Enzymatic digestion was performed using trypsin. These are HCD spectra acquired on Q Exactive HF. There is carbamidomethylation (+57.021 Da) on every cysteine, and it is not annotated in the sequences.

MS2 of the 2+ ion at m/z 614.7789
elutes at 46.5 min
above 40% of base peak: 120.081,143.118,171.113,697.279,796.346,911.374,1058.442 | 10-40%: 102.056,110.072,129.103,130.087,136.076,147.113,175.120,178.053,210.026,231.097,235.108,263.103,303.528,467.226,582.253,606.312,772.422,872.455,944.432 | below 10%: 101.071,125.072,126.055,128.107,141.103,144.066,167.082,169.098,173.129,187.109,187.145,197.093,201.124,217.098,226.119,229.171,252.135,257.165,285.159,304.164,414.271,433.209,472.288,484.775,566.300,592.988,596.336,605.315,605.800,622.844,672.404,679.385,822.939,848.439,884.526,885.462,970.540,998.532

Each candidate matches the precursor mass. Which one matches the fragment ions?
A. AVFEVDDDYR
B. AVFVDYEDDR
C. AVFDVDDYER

C
Tally of matched b and y ions: 4 for A, 5 for B and 10 for C.

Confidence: confident
Fragment matches:
143.118 a2
120.081 immonium F
1058.442 y8
171.113 b2
911.374 y7
796.346 y6
697.279 y5
175.120 y1
263.103 internal FD
136.076 immonium Y
582.253 y4
467.226 y3
102.056 immonium E
235.108 internal FD-CO
433.209 b4
304.164 y2